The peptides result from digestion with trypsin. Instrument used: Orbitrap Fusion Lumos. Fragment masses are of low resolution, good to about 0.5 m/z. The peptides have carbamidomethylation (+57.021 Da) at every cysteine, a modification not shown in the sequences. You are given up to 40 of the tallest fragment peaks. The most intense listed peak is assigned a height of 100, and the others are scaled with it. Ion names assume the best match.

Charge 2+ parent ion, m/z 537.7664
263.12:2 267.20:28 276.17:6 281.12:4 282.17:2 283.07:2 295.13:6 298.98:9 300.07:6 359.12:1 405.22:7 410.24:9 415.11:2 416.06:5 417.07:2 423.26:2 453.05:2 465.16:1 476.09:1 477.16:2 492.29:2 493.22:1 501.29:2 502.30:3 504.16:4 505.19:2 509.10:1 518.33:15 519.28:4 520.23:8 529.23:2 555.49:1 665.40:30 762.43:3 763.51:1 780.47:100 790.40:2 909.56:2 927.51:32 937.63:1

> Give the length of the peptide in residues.
A total of 8 residues.

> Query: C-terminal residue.
R, arginine.

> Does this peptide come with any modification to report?
The answer is no.

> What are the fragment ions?
276.17: y2, 405.22: y3, 518.33: y4, 665.40: y5, 780.47: y6, 927.51: y7, 295.13: b2, 410.24: b3, 501.29: y4-NH3, 762.43: y6-H2O, 267.20: a2, 519.28: y4 isotope, 763.51: y6-H2O isotope

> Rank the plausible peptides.
- FFDFLETR (confident)

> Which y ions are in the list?
y2, y3, y4, y5, y6 and y7.